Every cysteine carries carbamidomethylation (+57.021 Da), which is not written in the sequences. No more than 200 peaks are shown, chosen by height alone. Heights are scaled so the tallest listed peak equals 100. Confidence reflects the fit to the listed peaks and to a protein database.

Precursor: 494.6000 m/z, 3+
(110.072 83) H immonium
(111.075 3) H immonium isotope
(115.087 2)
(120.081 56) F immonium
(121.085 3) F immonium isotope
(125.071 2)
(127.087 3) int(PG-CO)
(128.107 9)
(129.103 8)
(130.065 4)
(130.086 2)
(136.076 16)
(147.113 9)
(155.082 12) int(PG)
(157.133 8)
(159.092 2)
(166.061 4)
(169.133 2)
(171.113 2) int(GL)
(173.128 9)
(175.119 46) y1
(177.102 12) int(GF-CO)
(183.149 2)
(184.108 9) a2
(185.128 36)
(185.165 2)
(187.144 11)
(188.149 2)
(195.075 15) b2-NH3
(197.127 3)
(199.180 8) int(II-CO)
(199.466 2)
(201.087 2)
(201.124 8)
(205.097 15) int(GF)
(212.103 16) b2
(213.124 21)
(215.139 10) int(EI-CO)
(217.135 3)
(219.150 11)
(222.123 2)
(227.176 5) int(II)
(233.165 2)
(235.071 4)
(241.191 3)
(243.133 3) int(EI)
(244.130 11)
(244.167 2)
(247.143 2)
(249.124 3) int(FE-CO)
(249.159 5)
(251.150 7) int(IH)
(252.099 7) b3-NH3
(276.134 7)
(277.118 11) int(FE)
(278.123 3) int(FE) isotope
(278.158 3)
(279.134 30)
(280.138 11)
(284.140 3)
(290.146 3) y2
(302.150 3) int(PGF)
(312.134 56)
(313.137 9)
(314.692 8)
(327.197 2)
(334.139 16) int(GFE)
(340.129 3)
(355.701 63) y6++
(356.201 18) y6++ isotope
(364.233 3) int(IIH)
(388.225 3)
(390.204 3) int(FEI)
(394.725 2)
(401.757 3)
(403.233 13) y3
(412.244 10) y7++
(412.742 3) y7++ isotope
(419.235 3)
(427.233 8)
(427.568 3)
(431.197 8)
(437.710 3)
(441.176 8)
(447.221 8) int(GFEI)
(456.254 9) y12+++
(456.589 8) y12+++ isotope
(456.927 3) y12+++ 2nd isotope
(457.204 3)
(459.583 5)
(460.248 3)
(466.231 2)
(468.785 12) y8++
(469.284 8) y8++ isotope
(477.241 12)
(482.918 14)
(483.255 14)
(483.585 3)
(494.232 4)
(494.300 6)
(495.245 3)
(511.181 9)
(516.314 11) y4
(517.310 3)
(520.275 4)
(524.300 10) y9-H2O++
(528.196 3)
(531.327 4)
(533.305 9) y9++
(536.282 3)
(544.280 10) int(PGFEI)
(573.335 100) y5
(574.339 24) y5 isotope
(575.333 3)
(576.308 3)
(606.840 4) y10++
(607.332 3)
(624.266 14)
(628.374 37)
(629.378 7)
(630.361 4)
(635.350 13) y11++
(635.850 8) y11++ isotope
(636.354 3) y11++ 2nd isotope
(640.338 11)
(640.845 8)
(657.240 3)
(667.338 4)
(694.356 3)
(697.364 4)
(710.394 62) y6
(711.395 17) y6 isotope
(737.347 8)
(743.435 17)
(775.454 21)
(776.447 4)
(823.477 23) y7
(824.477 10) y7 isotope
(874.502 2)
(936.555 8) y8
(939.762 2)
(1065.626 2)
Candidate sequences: {"NPGFEIIHGLLDR isolated at M+1": "fairly high, 90%"}
Elemental formula: C67H105N19O19
Theoretical neutral mass: 1479.7834 Da
Share of listed intensity explained: 57%
From protein: Phenylalanine--tRNA ligase beta subunit (FARSB, Q9NSD9)
Location: 505-517
Species: Homo sapiens
Precursor neutral mass: 1480.778 Da (M+1 peak)

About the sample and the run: Sample species: Homo sapiens. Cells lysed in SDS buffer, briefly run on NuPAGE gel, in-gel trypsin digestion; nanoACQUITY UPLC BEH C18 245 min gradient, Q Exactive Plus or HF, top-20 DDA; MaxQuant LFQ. Peptides were produced with trypsin as the protease. These are HCD spectra.